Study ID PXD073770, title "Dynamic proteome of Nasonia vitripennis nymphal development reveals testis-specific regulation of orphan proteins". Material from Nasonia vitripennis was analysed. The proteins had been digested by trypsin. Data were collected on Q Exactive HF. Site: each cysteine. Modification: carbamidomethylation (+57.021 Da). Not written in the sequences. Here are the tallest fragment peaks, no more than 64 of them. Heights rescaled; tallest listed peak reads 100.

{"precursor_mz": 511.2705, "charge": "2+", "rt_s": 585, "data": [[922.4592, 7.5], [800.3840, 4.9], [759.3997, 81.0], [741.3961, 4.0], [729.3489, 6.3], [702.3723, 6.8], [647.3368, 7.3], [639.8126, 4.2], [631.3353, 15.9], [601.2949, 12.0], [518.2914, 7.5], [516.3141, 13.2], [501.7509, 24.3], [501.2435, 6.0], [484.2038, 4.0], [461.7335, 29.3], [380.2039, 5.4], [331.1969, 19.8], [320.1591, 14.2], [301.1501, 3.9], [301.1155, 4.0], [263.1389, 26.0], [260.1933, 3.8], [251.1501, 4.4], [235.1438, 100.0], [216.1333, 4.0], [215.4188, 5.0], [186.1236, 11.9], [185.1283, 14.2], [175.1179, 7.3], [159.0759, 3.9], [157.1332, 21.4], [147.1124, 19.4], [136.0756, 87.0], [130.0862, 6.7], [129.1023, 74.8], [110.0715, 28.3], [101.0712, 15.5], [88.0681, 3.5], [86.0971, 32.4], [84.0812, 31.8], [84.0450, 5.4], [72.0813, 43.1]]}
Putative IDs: {"VYGADGKPSK": "99%"}
PTMs: none | Theoretical neutral mass: 1020.5240 Da | Explained intensity: 73% | Bond coverage: 7 of 9 | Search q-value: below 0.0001 | Source protein: Actin-related protein 2/3 complex subunit 3 (100115213, A0A7M7GDC8) | Position in protein: 149-158 | Taxon: Nasonia vitripennis | Stretches of unproven order: G6-K7, P8-S9
Peak assignments: 147.1124 (y1), 331.1969 (y3), 516.3141 (y5), 631.3353 (y6), 702.3723 (y7), 759.3997 (y8), 380.2039 (y8++), 922.4592 (y9), 461.7335 (y9++), 263.1389 (b2), 320.1591 (b3), 129.1023 (y1-H2O), 130.0862 (y1-NH3), 216.1333 (y2-H2O), 741.3961 (y8-H2O), 235.1438 (a2), 186.1236 (int(GK)), 301.1155 (int(GADG)), 301.1501 (int(DGK)), 72.0813 (immonium V), 84.0812 (immonium K-NH3), 136.0756 (immonium Y)